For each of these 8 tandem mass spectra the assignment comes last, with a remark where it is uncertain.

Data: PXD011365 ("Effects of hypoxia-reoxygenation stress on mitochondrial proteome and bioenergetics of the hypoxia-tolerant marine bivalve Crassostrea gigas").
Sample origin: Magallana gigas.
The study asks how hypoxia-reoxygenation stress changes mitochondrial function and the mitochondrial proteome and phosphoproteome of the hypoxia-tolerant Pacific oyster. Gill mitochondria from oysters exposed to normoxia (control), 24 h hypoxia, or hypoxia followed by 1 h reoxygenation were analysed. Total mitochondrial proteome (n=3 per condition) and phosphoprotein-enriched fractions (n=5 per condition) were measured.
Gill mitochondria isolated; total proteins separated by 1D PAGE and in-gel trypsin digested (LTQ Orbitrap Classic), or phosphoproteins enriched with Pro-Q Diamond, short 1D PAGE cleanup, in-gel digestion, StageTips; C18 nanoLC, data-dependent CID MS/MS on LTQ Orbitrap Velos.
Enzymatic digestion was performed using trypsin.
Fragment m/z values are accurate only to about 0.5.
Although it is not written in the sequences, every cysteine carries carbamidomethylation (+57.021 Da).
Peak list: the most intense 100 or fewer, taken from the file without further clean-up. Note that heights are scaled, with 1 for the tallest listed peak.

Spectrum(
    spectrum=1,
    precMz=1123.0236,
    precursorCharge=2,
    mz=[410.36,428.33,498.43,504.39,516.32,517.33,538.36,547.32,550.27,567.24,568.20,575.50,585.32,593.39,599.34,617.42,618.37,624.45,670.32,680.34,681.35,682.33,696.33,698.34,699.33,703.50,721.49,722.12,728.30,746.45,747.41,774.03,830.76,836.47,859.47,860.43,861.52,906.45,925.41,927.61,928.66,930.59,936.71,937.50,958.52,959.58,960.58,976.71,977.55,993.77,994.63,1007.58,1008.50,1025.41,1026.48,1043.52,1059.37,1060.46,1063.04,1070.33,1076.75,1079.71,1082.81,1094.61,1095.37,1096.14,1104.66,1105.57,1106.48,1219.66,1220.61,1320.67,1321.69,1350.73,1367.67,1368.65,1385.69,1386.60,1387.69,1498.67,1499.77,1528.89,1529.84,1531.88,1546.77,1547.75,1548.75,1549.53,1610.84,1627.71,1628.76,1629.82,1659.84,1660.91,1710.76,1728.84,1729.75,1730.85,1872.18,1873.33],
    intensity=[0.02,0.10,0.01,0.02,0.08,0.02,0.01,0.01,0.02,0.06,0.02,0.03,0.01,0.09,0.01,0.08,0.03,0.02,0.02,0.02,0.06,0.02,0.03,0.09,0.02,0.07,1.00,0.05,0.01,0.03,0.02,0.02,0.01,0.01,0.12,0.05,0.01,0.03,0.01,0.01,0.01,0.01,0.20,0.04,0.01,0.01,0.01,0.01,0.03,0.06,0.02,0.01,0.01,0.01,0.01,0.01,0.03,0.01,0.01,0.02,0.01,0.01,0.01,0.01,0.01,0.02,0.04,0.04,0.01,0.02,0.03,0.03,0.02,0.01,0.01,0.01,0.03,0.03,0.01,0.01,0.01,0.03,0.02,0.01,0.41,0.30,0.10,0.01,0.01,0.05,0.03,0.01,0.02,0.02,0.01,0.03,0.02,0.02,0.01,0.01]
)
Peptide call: EENPDLPETCTVLETPQGSK selected as M+1
Probability: 99%
Peak identities: [(516.32, "y5"), (517.33, "y5 13C"), (567.24, "b5-18"), (617.42, "y6"), (618.37, "y6 13C"), (681.35, "b6-17"), (682.33, "b6-17 13C"), (698.34, "b6"), (699.33, "b6 13C"), (746.45, "y7"), (859.47, "y8"), (860.43, "y8 13C"), (906.45, "b8-18"), (936.71, "y17^2"), (993.77, "y18^2"), (1219.66, "y11"), (1320.67, "y12"), (1321.69, "y12 13C"), (1385.69, "b12"), (1386.60, "b12 13C"), (1528.89, "y14-18"), (1529.84, "y14-18 13C"), (1546.77, "y14"), (1547.75, "y14 13C"), (1627.71, "b14"), (1628.76, "b14 13C"), (1728.84, "b15"), (1729.75, "b15 13C")]

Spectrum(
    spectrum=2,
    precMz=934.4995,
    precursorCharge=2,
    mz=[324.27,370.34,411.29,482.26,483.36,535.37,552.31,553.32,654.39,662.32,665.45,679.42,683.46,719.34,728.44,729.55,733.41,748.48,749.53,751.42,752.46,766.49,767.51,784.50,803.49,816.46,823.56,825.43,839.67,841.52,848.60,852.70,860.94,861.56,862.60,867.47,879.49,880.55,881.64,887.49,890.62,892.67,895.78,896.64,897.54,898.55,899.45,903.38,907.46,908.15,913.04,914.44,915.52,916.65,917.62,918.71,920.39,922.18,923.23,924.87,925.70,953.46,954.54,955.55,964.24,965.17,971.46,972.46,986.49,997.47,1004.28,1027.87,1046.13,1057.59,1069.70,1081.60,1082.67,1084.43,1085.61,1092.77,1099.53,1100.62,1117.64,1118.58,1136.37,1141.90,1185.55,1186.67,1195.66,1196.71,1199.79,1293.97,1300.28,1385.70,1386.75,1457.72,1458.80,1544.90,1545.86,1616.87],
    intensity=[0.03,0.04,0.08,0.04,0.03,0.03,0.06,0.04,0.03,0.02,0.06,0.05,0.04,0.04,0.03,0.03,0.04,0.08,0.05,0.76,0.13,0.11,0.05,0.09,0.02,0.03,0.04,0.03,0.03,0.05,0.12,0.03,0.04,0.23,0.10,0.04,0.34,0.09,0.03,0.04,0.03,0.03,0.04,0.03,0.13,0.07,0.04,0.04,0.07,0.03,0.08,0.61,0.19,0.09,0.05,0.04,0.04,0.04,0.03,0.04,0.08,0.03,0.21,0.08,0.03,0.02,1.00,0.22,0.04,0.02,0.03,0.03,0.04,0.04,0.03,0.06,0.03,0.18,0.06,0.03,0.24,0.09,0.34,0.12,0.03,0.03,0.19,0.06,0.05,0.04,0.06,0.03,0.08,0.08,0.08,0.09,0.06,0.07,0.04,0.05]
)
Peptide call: NIAAISLTIGYPTAASAPH
Probability: 99%
Peak identities: [(324.27, "y3"), (370.34, "b4"), (411.29, "y4"), (482.26, "y5"), (552.31, "b6-18"), (654.39, "y7"), (665.45, "b7-18"), (683.46, "b7"), (733.41, "y8-18"), (751.42, "y8"), (752.46, "y8 13C"), (766.49, "b8-18"), (784.50, "b8"), (879.49, "b9-18"), (897.54, "b9"), (898.55, "b9 13C"), (914.44, "y9"), (915.52, "y9 13C"), (925.70, "parent-18^2"), (953.46, "y10-18"), (954.54, "b10"), (955.55, "b10 13C"), (971.46, "y10"), (972.46, "y10 13C"), (1084.43, "y11"), (1085.61, "y11 13C"), (1099.53, "b11-18"), (1117.64, "b11"), (1118.58, "b11 13C"), (1185.55, "y12"), (1385.70, "y14"), (1386.75, "b14"), (1457.72, "b15"), (1458.80, "b15 13C"), (1544.90, "b16"), (1545.86, "b16 13C")]

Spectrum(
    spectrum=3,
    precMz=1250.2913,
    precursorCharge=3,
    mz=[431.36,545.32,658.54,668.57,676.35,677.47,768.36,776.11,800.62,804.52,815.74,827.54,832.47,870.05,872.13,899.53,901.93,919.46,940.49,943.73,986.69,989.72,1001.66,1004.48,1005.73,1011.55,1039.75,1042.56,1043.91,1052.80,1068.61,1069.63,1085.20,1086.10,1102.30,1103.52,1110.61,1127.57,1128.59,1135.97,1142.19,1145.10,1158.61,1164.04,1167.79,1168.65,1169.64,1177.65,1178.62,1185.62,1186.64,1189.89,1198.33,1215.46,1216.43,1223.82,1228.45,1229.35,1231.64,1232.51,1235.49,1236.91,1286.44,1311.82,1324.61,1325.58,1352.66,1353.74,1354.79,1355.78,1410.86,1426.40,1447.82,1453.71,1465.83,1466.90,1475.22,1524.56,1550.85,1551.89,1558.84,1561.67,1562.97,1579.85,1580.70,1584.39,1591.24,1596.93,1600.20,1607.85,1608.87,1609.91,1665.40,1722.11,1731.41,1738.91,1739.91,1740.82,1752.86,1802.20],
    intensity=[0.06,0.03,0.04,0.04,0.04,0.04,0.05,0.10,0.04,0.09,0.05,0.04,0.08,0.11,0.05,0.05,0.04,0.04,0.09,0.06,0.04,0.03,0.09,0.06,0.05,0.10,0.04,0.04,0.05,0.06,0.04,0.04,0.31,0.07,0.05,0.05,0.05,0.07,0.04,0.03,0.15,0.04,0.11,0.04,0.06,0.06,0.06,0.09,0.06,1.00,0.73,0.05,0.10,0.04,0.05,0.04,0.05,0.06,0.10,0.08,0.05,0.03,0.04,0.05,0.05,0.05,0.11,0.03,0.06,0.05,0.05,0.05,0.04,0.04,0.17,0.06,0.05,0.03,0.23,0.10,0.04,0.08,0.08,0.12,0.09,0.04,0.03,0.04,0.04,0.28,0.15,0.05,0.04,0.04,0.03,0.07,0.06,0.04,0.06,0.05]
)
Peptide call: ELPDEDKIELAVINPAYVMGPVINGSM(ox)STSSEVVK selected as M+1
Probability: 50%
Alternatives: ELPDEDKIELAVIN(deam)PAYVMGPVINGSM(ox)STSSEVVK (confidence 20%); ELPDEDKIELAVINPAYVMGPVIN(deam)GSM(ox)STSSEVVK (confidence 5%)
Peak identities for the first candidate: [(776.11, "y15^2"), (804.52, "y16^2"), (827.54, "b7"), (870.05, "y17^2"), (919.46, "y18^2"), (940.49, "b8"), (1011.55, "y29-18^3 or y29-17^3"), (1085.20, "y21^2"), (1127.57, "y11"), (1128.59, "y11 13C"), (1142.19, "y22^2"), (1352.66, "b12"), (1353.74, "b12 13C"), (1354.79, "y13"), (1355.78, "y13 13C"), (1453.71, "y14"), (1465.83, "b13"), (1466.90, "b13 13C"), (1550.85, "y15"), (1579.85, "b14"), (1580.70, "b14 13C"), (1607.85, "y16"), (1608.87, "y16 13C"), (1738.91, "y17"), (1739.91, "y17 13C")]

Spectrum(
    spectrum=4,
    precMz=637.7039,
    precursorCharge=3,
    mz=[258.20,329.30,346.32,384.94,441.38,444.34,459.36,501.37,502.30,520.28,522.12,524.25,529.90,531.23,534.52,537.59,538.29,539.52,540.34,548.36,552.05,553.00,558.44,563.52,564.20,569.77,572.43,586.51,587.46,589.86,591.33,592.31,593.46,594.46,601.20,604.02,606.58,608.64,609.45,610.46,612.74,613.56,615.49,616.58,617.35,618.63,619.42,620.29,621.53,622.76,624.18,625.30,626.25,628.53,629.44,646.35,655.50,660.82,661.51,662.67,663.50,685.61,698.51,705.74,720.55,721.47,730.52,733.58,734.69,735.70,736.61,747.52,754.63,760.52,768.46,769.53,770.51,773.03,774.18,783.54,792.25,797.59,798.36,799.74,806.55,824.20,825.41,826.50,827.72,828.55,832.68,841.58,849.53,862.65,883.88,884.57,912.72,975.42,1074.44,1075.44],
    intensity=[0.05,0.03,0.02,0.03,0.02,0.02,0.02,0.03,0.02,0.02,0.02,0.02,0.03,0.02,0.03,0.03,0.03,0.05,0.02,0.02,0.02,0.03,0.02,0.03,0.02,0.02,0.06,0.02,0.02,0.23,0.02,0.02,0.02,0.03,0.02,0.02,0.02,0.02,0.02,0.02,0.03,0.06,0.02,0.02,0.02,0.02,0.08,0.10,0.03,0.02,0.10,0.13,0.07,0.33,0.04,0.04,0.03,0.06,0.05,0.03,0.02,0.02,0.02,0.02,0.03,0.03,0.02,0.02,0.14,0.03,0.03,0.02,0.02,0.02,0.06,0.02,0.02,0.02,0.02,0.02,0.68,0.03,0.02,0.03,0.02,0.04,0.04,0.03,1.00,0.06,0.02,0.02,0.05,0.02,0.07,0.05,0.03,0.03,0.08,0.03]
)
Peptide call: SGLADFPQVLLN(deam)GIPLKK
Probability: 95%
Peak identities: [(329.30, "b4"), (444.34, "b5"), (589.86, "y16^3"), (591.33, "b6"), (620.29, "b12-18^2 or b12-17^2"), (628.53, "b12^2"), (655.50, "y6"), (734.69, "y13^2"), (770.51, "y7"), (792.25, "y14^2"), (827.72, "y15^2")]

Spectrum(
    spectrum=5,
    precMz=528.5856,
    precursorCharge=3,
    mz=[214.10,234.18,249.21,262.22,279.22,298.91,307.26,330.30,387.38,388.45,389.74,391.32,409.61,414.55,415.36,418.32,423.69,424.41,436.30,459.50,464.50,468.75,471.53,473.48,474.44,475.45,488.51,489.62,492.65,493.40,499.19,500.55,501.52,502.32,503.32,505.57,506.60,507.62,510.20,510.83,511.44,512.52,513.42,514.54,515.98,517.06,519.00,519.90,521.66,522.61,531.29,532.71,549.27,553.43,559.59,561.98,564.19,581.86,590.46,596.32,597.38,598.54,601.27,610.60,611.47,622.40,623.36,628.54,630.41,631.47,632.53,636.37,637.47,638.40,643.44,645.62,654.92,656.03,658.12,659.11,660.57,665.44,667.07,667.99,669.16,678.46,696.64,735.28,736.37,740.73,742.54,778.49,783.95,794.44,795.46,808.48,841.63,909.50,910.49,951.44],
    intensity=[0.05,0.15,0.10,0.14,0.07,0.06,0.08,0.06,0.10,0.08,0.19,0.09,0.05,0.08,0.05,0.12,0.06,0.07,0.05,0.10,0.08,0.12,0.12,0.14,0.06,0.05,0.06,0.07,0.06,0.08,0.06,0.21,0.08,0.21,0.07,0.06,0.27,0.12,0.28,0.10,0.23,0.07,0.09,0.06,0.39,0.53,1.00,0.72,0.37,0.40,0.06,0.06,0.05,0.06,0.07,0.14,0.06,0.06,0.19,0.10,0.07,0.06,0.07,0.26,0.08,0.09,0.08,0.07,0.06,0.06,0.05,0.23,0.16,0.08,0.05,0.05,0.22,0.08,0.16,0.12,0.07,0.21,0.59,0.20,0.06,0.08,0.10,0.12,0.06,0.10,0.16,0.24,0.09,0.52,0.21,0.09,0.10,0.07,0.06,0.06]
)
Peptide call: TM(ox)IPHSYVSIECK selected as M+3
Probability: 90%
Peak identities: [(249.21, "b2"), (307.26, "y2"), (436.30, "y3"), (473.48, "b8^2"), (493.40, "y8^2"), (517.06, "b9^2"), (521.66, "parent-18^3"), (531.29, "y4-18"), (549.27, "y4"), (561.98, "y9^2"), (596.32, "b5"), (610.60, "y10^2"), (636.37, "y5"), (667.07, "y11^2"), (735.28, "y6"), (736.37, "y6 13C"), (740.73, "y12^2")]

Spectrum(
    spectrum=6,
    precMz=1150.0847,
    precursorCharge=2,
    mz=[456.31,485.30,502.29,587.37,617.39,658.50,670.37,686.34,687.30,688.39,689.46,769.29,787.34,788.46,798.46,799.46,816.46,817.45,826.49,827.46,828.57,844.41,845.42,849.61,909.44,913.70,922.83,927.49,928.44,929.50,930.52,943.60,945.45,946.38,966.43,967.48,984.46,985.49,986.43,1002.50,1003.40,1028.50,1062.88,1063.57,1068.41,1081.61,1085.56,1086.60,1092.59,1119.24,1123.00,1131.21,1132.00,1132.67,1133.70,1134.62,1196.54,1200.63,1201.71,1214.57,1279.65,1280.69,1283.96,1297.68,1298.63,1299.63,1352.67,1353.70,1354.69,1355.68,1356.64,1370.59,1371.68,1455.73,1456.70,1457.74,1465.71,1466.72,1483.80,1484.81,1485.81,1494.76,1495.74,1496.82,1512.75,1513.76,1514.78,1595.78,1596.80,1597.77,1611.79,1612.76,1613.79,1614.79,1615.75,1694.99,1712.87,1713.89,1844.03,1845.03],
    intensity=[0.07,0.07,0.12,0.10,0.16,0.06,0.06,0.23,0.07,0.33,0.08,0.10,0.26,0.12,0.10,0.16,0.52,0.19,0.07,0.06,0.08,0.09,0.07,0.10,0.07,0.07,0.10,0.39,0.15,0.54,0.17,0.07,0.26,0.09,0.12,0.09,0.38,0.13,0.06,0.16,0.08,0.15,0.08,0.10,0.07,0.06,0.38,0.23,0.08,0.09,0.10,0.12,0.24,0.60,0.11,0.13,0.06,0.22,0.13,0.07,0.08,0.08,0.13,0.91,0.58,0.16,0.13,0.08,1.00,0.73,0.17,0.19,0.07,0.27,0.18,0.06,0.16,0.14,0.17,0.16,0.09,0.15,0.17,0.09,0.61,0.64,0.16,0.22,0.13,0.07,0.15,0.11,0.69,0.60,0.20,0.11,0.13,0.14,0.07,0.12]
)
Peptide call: GVDLAMVTGTGPN(deam)GVIQADDVLR
Probability: 99%
Peak identities: [(456.31, "b5"), (485.30, "y4-17"), (502.29, "y4"), (587.37, "b6"), (617.39, "y5"), (670.37, "y6-18"), (686.34, "b7"), (687.30, "b7 13C"), (688.39, "y6"), (689.46, "y6 13C"), (769.29, "b8-18"), (787.34, "b8"), (788.46, "b8 13C"), (798.46, "y7-18 or y16-18^2"), (816.46, "y7"), (817.45, "y7 13C"), (826.49, "b9-18"), (844.41, "b9"), (927.49, "b10-18"), (928.44, "b10-18 13C"), (929.50, "y8"), (930.52, "y8 13C"), (945.45, "b10"), (946.38, "b10 13C"), (984.46, "b11-18"), (985.49, "b11-18 13C"), (1002.50, "b11"), (1003.40, "b11 13C"), (1028.50, "y9"), (1068.41, "y10-17"), (1081.61, "b12-18"), (1085.56, "y10"), (1086.60, "y10 13C"), (1196.54, "b13-18"), (1200.63, "y11"), (1201.71, "y11 13C"), (1214.57, "b13"), (1279.65, "y12-18"), (1297.68, "y12"), (1298.63, "y12 13C"), (1352.67, "b15-18"), (1354.69, "y13"), (1355.68, "y13 13C"), (1370.59, "b15"), (1371.68, "b15 13C"), (1455.73, "y14"), (1456.70, "y14 13C"), (1465.71, "b16-18"), (1483.80, "b16"), (1484.81, "b16 13C"), (1494.76, "y15-18"), (1495.74, "y15-17"), (1496.82, "y15-17 13C"), (1512.75, "y15"), (1513.76, "y15 13C"), (1595.78, "y16-18"), (1611.79, "b17"), (1612.76, "b17 13C"), (1613.79, "y16"), (1614.79, "y16 13C"), (1712.87, "y17"), (1713.89, "y17 13C"), (1844.03, "y18")]

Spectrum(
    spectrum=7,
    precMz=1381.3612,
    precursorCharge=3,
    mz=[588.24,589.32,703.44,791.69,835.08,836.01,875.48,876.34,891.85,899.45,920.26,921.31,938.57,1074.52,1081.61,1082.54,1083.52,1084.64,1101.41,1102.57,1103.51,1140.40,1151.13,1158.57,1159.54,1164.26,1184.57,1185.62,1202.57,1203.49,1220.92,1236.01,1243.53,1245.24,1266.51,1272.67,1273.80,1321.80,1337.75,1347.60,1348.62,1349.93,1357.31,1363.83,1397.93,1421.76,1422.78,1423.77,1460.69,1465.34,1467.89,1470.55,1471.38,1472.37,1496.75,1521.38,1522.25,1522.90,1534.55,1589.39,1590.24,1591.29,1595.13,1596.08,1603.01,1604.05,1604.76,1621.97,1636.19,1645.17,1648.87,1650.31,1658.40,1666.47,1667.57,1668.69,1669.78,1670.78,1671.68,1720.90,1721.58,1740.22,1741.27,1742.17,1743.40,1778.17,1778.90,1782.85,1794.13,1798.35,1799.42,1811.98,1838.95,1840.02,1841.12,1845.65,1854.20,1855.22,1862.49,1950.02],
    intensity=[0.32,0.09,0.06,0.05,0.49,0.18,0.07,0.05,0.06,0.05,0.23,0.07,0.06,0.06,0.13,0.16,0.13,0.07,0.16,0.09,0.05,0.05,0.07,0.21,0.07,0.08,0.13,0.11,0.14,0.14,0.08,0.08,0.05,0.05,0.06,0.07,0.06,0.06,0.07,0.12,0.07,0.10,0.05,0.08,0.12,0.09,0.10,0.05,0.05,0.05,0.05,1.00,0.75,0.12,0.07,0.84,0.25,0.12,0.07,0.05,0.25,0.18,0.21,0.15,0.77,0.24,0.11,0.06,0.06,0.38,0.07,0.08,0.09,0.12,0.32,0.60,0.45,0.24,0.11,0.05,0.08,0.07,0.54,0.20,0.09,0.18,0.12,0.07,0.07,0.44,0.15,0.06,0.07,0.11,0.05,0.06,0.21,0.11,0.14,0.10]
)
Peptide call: FTGIQDFEYTPECIIFDLLGIPLYHGWLVDPQ(deam)DTK
Probability: 90%
Peak identities: [(938.57, "b8"), (1101.41, "b9"), (1184.57, "b10-18"), (1185.62, "b10-18 13C"), (1202.57, "b10"), (1203.49, "b10 13C"), (1470.55, "y25^2"), (1521.38, "y26^2"), (1603.01, "y27^2"), (1604.76, "b27-18^2"), (1658.40, "y28-18^2"), (1667.57, "y28^2"), (1741.27, "y29^2"), (1782.85, "y15"), (1798.35, "y30^2"), (1840.02, "y16"), (1841.12, "y16 13C"), (1862.49, "y31^2")]

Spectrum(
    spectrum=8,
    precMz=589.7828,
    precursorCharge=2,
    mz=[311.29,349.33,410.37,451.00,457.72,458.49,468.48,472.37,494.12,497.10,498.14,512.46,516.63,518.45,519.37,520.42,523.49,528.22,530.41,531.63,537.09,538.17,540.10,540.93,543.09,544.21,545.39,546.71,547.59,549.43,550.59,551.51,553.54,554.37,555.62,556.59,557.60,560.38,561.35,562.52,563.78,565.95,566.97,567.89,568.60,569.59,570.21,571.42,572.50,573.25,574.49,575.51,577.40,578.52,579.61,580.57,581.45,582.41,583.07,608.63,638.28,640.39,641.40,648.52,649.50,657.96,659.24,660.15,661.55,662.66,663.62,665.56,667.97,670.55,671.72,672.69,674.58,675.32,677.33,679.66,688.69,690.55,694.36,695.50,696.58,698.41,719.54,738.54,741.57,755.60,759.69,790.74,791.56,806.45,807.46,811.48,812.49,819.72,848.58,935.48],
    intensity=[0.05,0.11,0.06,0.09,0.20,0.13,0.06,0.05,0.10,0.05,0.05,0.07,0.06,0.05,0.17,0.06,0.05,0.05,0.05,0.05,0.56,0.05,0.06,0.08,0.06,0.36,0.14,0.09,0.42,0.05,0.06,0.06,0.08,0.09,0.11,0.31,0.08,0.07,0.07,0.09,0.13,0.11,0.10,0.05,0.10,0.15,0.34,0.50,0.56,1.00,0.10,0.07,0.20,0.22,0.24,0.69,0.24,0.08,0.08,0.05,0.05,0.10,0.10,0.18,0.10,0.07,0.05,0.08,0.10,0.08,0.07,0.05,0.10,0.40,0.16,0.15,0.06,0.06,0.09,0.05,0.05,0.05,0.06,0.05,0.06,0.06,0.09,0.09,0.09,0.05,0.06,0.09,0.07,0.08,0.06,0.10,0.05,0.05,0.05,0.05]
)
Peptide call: EIESAEGIDSK selected as M+1
Probability: 50%
Peak identities: [(349.33, "y3"), (519.37, "y5"), (520.42, "y5 13C"), (530.41, "b5"), (580.57, "parent-18^2"), (641.40, "b6-18"), (648.52, "y6"), (698.41, "b7-18"), (719.54, "y7"), (806.45, "y8"), (811.48, "b8-18"), (812.49, "b8-18 13C"), (935.48, "y9")]